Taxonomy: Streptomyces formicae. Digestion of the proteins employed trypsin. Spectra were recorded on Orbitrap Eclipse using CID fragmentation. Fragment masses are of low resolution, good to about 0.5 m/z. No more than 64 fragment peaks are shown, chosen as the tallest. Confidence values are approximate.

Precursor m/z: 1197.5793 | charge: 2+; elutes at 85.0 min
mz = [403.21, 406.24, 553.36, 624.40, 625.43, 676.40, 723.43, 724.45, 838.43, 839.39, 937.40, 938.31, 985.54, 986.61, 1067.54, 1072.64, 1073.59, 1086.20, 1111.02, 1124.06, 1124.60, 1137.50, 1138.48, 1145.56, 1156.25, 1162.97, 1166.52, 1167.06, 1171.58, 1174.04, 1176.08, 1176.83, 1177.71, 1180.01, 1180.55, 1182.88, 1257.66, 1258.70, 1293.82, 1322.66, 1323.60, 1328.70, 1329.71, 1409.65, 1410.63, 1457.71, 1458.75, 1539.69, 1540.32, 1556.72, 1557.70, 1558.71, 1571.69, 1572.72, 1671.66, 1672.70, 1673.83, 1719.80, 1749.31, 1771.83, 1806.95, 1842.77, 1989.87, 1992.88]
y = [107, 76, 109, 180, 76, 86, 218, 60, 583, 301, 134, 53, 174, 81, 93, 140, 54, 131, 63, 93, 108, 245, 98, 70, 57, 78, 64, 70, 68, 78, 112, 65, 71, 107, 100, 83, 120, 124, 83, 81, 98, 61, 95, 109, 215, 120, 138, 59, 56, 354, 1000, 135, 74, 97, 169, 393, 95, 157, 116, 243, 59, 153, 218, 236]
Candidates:
* (tmtpro)-TFAVDFSGQAENFSADDLR, 99%
Formula: C99[13C]7H157N25[15N]2O36
Explained intensity: 43%
Bonds covered: 13 of 18
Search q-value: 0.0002
Order not shown by the fragments: G8-Q9, S14-D16, D17-R19
Explained peaks: 403.21 is y3, 676.40 is y6, 937.40 is y8, 1137.50 is y10, 1322.66 is y12, 1409.65 is y13, 1556.72 is y14, 1671.66 is y15, 406.24 is b1, 553.36 is b2, 624.40 is b3, 723.43 is b4, 838.43 is b5, 985.54 is b6, 1072.64 is b7, 1257.66 is b9, 1328.70 is b10, 1457.71 is b11, 1571.69 is b12, 1539.69 is y14-NH3, 625.43 is b3 M+1, 724.45 is b4 M+1, 839.39 is b5 M+1, 938.31 is y8 M+1, 986.61 is b6 M+1, 1073.59 is b7 M+1, 1138.48 is y10 M+1